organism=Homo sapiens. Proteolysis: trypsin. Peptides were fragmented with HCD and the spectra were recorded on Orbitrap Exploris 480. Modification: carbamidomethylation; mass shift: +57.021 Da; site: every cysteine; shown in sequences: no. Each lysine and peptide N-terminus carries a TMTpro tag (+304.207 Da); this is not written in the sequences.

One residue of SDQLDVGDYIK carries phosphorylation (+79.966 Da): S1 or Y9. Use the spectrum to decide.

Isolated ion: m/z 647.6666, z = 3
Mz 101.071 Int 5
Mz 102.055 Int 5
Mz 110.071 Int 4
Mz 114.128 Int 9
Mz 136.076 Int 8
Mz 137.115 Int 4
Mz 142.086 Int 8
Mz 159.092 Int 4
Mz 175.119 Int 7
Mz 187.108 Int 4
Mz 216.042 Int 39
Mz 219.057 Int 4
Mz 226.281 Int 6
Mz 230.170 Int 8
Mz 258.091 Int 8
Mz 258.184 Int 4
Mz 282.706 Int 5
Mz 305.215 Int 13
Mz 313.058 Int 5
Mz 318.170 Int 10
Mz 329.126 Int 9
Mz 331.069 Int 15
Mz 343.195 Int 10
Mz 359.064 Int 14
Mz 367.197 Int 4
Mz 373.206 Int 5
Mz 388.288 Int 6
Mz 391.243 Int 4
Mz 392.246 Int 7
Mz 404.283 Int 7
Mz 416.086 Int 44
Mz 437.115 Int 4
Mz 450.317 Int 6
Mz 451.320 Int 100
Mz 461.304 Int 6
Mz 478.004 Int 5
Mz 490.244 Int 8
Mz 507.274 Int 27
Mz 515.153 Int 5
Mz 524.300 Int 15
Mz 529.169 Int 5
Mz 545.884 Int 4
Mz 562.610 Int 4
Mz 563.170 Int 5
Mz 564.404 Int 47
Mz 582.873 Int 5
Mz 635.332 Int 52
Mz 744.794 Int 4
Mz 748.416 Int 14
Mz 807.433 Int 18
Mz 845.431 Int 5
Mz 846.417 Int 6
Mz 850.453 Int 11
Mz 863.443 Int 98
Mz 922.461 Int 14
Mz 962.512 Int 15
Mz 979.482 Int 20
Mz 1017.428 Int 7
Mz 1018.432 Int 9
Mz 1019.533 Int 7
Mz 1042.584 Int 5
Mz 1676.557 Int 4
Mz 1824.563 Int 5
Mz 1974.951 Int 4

The modification must be on Y9, not on S1, to fit b2 at 507.274, b3 at 635.332 and b5 at 863.443. The answer is Y9, corresponding to SDQLDVGDY(ph)IK.

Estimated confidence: 99%
Annotated peaks:
101.07 immonium Q
136.08 immonium Y
216.04 immonium Y(ph)
282.71 y2++
305.22 intact tag
331.07 internal DY(ph)-CO
359.06 internal DY(ph)
392.25 b1
416.09 internal GDY(ph)
451.32 y1
490.24 y5++
507.27 b2
515.15 internal VGDY(ph)
529.17 internal GDY(ph)I
564.40 y2
635.33 b3
748.42 b4
807.43 y3
845.43 b5-H2O
846.42 b5-NH3
863.44 b5
922.46 y4
962.51 b6
979.48 y5
1019.53 b7